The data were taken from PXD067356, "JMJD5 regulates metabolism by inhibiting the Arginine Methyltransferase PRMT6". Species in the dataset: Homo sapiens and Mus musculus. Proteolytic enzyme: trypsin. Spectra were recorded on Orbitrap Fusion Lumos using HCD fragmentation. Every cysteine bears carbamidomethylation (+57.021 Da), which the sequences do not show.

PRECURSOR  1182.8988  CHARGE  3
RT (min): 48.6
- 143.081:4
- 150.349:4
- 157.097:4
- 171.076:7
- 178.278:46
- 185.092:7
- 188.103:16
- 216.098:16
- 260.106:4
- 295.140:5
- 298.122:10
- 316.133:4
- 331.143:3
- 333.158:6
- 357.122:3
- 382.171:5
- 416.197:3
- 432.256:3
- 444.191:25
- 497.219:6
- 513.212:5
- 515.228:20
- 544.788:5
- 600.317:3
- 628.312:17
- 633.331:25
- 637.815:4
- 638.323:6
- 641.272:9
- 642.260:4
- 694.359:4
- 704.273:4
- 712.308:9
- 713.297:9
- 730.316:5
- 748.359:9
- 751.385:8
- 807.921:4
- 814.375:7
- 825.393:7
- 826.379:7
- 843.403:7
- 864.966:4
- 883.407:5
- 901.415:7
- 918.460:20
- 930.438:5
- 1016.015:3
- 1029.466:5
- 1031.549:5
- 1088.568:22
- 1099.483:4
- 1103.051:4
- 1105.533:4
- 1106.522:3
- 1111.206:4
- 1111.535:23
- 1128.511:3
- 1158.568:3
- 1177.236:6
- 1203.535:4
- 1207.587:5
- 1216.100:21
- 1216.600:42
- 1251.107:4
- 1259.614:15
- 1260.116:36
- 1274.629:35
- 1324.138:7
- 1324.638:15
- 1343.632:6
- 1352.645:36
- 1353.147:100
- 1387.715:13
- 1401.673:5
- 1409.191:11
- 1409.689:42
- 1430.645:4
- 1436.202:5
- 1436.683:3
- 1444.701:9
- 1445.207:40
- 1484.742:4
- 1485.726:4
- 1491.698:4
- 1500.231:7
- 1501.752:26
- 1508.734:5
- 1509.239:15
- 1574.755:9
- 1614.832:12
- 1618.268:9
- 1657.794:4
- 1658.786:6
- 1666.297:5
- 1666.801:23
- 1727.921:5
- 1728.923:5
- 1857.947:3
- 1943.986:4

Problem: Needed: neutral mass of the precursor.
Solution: By the relation M = (m/z − 1.00728) × 3, M is 3545.675 Da.

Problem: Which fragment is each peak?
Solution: 157.097 is internal PS-CO, 185.092 is internal PS, 188.103 is a2, 216.098 is b2, 260.106 is internal MQ, 295.140 is b3-H2O, 298.122 is internal PSM-H2O, 316.133 is internal PSM, 331.143 is internal MQA, 382.171 is b4-H2O, 432.256 is y3, 444.191 is internal PSMQ, 513.212 is b5-H2O, 515.228 is internal PSMQA, 544.788 is y10²⁺, 628.312 is internal PSMQAL, 633.331 is y5, 637.815 is y12²⁺, 638.323 is y12²⁺ iso1, 641.272 is b6-H2O, 642.260 is b6-NH3, 694.359 is y13²⁺, 712.308 is b7-H2O, 713.297 is b7-NH3, 730.316 is b7, 748.359 is y6, 751.385 is y14²⁺, 807.921 is y15²⁺, 825.393 is b8-H2O, 826.379 is b8-NH3, 843.403 is b8, 883.407 is b9-NH3, 918.460 is y8, 1016.015 is y19²⁺, 1029.466 is b10, 1031.549 is y9, 1088.568 is y10, 1099.483 is b11-NH3, 1103.051 is y21²⁺, 1111.206 is y32³⁺, 1158.568 is y22-H2O²⁺, 1177.236 is p-NH3³⁺, 1207.587 is y23-NH3²⁺, 1216.100 is y23²⁺, 1216.600 is y23²⁺ iso1, 1251.107 is y24-NH3²⁺, 1259.614 is y24²⁺, 1260.116 is y24²⁺ iso1, 1274.629 is y12, 1324.138 is y25²⁺, 1324.638 is y25²⁺ iso1, 1343.632 is y26-H2O²⁺, 1352.645 is y26²⁺, 1353.147 is y26²⁺ iso1, 1387.715 is y13, 1409.191 is y27²⁺, 1436.202 is y28-NH3²⁺, 1444.701 is y28²⁺, 1484.742 is y14-NH3, 1500.231 is y29-NH3²⁺, 1501.752 is y14, 1508.734 is y29²⁺, 1509.239 is y29²⁺ iso1, 1614.832 is y15, 1657.794 is y32-NH3²⁺, 1666.297 is y32²⁺, 1727.921 is y16, 1728.923 is y16 iso1, 1943.986 is y18

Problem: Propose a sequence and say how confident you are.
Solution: NTPSMQALGESPESSSSELLNLGEGLGLDSNREK 99%